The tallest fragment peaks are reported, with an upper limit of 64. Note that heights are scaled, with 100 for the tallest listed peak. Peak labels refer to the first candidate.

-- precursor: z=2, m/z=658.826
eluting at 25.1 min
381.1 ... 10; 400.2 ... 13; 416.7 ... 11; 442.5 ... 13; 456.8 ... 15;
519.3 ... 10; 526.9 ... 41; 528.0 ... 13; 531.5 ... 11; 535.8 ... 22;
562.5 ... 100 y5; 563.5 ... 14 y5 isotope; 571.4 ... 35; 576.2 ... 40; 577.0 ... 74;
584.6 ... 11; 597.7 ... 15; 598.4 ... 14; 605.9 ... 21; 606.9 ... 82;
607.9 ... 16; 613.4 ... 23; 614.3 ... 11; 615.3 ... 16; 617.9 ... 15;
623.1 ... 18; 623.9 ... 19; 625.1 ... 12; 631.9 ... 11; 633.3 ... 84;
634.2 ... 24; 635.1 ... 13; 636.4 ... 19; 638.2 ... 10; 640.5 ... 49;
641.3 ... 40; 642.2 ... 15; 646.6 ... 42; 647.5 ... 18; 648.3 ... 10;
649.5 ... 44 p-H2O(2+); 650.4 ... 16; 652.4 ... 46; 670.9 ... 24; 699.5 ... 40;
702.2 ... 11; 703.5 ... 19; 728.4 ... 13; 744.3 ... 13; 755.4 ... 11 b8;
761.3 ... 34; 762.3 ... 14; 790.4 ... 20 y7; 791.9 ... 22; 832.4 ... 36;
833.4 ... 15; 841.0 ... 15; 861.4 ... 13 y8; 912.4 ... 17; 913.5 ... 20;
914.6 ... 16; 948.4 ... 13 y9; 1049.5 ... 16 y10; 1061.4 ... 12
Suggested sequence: APVTSAEVSQDGR - 99%
Chemical formula: C53H89N17O22 | Theoretical neutral mass: 1315.6368 Da | Explained intensity: 15% | Bond coverage: 5 of 12 | Neutral mass: 1315.637 Da | Order not fixed by the main ion series: A1-V3, E7-V8, S9-R13

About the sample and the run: Protein cleavage by trypsin. Acquired with CID fragmentation. Low-resolution MS/MS; allow 0.5 m/z on fragment masses.